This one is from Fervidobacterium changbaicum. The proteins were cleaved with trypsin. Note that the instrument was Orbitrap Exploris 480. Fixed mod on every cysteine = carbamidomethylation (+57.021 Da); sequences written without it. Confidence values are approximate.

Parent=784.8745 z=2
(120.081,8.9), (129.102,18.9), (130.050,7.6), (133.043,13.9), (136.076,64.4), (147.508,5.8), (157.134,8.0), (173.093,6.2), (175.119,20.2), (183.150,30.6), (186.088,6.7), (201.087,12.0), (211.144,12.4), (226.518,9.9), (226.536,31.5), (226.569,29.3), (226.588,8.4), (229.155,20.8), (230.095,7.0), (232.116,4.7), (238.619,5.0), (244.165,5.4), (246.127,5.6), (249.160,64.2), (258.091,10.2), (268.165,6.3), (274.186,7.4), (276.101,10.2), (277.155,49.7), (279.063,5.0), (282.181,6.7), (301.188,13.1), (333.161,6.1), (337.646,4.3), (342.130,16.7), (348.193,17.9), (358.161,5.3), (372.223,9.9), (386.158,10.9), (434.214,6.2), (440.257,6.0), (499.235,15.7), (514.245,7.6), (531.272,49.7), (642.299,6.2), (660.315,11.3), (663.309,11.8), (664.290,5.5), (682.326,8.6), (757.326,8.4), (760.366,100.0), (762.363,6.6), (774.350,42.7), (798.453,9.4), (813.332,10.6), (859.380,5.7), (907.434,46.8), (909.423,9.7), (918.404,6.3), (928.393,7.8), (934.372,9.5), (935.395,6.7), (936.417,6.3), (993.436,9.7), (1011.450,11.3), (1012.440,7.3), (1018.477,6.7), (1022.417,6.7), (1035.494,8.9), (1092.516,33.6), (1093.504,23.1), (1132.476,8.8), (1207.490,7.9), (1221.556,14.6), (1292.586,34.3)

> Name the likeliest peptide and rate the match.
YLAEGQFPSGSMGPK (confidence 99%)

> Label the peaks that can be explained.
ion	m/z
y2	244.165
y3	301.188
y7	663.309
y8	760.366
y9	907.434
y10	1035.494
y11	1092.516
y12	1221.556
y13	1292.586
b2	277.155
b3	348.193
y1-H2O	129.102
a2	249.160
int(AE-CO)	173.093
int(GQ)	186.088
int(AE)	201.087
int(GSM-H2O)	258.091
int(GSM)	276.101
Imm-F	120.081
Imm-Y	136.076

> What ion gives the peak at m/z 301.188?
The m/z 301.188 peak is y3, meaning the last 3 residues (GPK), charge 1+.

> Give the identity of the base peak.
Ion y8 is the peak at m/z 760.366: the last 8 residues (PSGSMGPK), charge 1+.

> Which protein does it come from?
Carbamate kinase (arcC, A0ABX5QT10), residues 260 to 274.